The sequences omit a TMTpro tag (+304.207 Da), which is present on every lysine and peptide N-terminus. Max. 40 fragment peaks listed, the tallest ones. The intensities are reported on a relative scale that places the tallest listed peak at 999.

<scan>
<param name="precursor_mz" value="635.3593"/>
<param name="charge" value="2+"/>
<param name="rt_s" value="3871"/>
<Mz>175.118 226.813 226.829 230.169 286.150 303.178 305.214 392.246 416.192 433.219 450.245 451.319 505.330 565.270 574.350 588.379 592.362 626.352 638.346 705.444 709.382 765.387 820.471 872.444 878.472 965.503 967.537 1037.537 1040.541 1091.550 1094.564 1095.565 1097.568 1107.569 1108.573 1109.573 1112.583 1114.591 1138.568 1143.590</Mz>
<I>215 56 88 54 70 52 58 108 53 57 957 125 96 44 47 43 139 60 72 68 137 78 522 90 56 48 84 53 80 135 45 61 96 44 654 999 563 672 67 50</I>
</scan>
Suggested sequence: SISLDFQR [0.99]
Mods: only the fixed ones | Chemical formula: C50[13C]7H93N13[15N]2O17 | Monoisotopic mass: 1268.7049 Da | Matched intensity: 39% | Source protein: Putative Mg chelatase (Bd2797, Q6MJI0) | Protein's organism: Bdellovibrio bacteriovorus | Residues whose order the peaks leave open: none
What each peak is:
175.12,y1
303.18,y2
450.25,y3
565.27,y4
765.39,y6
878.47,y7
392.25,b1
505.33,b2
592.36,b3
705.44,b4
820.47,b5
967.54,b6
286.15,y2-NH3
433.22,y3-NH3
574.35,b3-H2O
626.35,parent-H2O++
305.21,tag ion

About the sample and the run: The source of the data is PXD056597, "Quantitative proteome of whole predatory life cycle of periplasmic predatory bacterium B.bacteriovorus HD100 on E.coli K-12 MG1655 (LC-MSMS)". Species: Bdellovibrio bacteriovorus HD100. Conditions of this sample: strain: HD100 and K-12 MG1655; material: cell pellet; genotype: wild type; medium: Ca/HEPES buffer. For digestion, trypsin was used. The mass spectrometer used for acquisition was Orbitrap Fusion Lumos.